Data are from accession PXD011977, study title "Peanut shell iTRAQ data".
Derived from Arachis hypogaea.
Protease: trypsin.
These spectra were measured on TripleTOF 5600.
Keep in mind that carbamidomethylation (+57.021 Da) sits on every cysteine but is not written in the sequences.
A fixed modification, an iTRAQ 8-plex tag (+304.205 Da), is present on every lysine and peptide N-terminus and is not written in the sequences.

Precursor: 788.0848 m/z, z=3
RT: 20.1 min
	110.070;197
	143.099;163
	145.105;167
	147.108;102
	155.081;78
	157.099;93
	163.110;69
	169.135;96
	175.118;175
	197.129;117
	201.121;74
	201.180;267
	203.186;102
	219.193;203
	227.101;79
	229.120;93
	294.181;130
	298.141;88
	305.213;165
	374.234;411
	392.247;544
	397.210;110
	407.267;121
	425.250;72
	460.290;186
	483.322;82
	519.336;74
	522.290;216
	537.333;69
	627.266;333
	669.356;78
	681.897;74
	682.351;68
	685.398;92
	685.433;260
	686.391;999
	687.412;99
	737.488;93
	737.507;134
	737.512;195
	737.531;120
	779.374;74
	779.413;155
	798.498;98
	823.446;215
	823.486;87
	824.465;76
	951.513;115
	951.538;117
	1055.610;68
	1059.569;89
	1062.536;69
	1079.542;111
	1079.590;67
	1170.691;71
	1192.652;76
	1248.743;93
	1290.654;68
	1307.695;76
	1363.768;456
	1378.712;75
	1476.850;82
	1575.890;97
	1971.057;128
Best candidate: SPPVIDAADLQQHPEATLR
Match probability: 99%
Molecular formula: C96[13C]7H168N29[15N]O33; Precursor neutral mass: 2361.233 Da; Residues whose order the peaks leave open: P2-V4, D6-A7, P14-E15, A16-L18
Fragment ions: 175.118 -> y1; 460.290 -> y4; 686.391 -> y6; 823.446 -> y7; 951.513 -> y8; 1079.542 -> y9; 1192.652 -> y10; 1307.695 -> y11; 1378.712 -> y12; 1971.057 -> y18; 392.247 -> b1; 685.433 -> b4; 798.498 -> b5; 1055.610 -> b8; 669.356 -> y6-NH3; 1062.536 -> y9-NH3; 1290.654 -> y11-NH3; 294.181 -> internal-PPV; 298.141 -> internal-PEA; 407.267 -> internal-PPVI; 110.070 -> imm H; 305.213 -> whole tag